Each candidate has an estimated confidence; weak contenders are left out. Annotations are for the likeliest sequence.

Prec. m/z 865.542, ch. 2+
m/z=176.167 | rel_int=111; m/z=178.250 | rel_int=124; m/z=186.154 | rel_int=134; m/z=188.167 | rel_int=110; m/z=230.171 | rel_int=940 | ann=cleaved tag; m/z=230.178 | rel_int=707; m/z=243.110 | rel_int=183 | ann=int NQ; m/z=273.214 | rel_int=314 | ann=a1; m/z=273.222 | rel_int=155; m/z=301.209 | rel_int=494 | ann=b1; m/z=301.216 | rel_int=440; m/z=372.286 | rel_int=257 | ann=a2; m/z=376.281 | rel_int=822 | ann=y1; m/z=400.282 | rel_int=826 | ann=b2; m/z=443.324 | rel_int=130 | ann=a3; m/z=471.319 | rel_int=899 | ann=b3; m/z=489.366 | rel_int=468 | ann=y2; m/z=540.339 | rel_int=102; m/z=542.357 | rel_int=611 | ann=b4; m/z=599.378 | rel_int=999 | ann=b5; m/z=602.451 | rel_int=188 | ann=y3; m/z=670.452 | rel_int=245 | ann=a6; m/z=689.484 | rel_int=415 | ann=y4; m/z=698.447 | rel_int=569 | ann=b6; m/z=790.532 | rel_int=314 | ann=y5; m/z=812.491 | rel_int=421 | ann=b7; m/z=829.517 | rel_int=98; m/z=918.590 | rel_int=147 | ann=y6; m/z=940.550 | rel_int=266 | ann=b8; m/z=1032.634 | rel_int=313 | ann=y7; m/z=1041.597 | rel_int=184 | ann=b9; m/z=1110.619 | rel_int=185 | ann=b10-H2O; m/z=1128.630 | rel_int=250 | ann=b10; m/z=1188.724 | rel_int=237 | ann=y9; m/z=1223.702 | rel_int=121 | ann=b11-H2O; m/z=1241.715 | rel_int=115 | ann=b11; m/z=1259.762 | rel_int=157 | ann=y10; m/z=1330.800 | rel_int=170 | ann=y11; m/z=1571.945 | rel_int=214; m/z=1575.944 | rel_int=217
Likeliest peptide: [TMT6plex]-AVAAGVNQTSLIK[TMT6plex]
Posterior probability: 0.99
Mods: a TMT 6/10/11-plex tag on the N-terminus and a TMT 6/10/11-plex tag on K13 | Backbone bonds with an ion: 12 of 12 | Protein's organism: Desulfitobacterium hafniense

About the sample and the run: The specimen is from Desulfitobacterium hafniense DCB-2. Recorded for this sample: strain: DCB-2; material: cells; extract: OFF-Gel peptide fraction; fraction: 12. Proteins were cut into peptides with trypsin. Instrument: Orbitrap Fusion Lumos; fragmentation: HCD.